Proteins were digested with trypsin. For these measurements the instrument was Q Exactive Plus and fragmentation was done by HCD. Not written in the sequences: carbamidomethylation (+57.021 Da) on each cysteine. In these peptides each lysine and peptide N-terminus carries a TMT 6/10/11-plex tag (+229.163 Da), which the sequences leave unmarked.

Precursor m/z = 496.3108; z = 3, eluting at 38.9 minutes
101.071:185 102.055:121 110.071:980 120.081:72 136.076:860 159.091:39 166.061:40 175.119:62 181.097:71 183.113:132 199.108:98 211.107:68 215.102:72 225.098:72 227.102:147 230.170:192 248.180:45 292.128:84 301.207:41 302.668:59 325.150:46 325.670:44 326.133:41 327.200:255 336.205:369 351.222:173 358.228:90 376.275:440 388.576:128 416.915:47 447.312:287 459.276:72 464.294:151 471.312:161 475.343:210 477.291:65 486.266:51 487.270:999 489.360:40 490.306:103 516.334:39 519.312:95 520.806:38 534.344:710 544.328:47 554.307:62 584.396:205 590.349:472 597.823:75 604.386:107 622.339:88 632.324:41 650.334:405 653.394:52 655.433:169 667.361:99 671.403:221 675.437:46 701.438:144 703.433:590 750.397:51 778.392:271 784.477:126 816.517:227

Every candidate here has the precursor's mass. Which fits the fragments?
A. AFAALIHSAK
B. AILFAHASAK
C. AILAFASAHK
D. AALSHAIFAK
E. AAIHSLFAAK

Which one? A, AFAALIHSAK. Matched b and y fragment ions: 12 for A, 6 for B, 5 for C, 4 for D and 4 for E.

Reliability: 0.99
Interpreted peaks: {"imm H": 110.071, "imm F": 120.081, "internal HS": 225.098, "tag ion": 230.170, "b1": 301.207, "y4-H2O++": 327.200, "y4++": 336.205, "y1": 376.275, "y2": 447.312, "b7++": 477.291, "parent-H2O+++": 490.306, "y3-H2O": 516.334, "b3": 519.312, "b8++": 520.806, "y3": 534.344, "b4": 590.349, "y4-H2O": 653.394, "y4": 671.403, "a5": 675.437, "b5": 703.433, "b6": 816.517}